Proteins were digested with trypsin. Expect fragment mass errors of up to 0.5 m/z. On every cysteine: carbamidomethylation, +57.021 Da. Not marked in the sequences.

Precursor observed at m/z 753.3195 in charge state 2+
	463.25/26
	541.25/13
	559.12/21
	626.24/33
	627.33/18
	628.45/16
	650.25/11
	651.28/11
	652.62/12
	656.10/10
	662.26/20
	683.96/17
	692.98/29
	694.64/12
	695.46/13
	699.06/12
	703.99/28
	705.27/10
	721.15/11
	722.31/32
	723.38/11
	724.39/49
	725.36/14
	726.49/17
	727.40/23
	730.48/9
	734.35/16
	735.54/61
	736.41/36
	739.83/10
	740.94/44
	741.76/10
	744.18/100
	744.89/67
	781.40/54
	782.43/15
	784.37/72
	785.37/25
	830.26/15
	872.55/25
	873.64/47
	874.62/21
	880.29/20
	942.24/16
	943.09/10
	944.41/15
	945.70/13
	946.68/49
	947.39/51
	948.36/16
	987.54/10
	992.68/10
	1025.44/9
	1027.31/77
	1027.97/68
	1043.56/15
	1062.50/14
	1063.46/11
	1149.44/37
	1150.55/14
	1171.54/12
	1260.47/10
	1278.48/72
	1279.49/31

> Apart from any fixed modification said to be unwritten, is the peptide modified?
No, nothing to report.

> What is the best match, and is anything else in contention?
VQESDYGTYQCR
Certainty: 99%
Next best: -

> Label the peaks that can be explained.
y3 = 463.25; y4 = 626.24; y5 = 727.40; y6 = 784.37; y7 = 947.39; y8 = 1062.50; y9 = 1149.44; y10 = 1278.48; y11++ = 703.99; b5 = 559.12; b6 = 722.31; b8 = 880.29; b9 = 1043.56; b10 = 1171.54; y10-H2O = 1260.47; b5-H2O = 541.25; b6-NH3 = 705.27; b9-H2O = 1025.44; precursor-H2O++ = 744.18; b6 13C = 723.38; y6 13C = 785.37; y7 13C = 948.36; y8 13C = 1063.46; y9 13C = 1150.55; y10 13C = 1279.49

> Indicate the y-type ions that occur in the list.
y3, y4, y5, y6, y7, y8, y9, y10 and y11.